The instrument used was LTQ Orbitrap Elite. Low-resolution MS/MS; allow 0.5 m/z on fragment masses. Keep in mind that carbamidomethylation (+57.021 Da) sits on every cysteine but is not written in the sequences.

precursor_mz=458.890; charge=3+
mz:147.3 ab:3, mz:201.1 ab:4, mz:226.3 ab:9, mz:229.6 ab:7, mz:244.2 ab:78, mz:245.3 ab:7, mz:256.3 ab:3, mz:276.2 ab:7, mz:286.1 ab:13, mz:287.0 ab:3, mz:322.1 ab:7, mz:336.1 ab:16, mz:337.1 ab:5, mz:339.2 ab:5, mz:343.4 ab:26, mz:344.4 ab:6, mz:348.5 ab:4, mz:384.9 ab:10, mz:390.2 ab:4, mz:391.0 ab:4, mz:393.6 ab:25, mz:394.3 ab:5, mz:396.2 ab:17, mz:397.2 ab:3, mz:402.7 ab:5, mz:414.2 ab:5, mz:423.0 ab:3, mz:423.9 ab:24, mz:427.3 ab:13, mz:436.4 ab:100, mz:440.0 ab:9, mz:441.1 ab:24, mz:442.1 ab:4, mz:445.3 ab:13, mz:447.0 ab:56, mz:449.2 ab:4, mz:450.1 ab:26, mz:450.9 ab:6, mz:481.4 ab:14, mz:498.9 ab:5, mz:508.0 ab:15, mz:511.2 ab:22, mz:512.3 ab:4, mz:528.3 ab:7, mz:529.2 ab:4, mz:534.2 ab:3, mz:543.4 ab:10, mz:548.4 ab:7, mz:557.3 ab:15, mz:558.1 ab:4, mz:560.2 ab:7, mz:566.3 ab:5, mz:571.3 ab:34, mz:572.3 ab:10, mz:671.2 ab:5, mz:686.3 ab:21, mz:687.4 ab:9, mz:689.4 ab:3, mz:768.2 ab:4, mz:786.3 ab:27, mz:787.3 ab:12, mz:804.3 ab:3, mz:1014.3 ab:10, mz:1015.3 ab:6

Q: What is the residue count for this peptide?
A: Number of residues: 12.

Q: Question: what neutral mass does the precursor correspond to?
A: The m/z less the proton mass (1.00728), all multiplied by 3, is 1373.648 Da.

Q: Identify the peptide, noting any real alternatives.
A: EKGVDCDIDVPK
Chance of being right: 0.99

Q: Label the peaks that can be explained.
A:
147.3: y_1
229.6: y_4 2+
244.2: y_2
286.1: y_5 2+
336.1: b_6-H2O 2+
343.4: y_3
393.6: b_7-H2O 2+
396.2: b_4-H2O
402.7: b_7 2+
414.2: b_4
423.9: y_7 2+
450.1: b_8-H2O 2+
481.4: y_8 2+
511.2: b_5-H2O
557.3: b_10-H2O 2+
566.3: b_10 2+
571.3: y_5
572.3: y_5 M+1
671.2: b_6-H2O
686.3: y_6
687.4: y_6 M+1
689.4: b_6
786.3: b_7-H2O
787.3: b_7-H2O M+1
804.3: b_7
1014.3: b_9-H2O
1015.3: b_9-H2O M+1

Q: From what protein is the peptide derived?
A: Tyrosine-protein phosphatase non-receptor type 11 (Ptpn11, P35235), residues 481 to 492.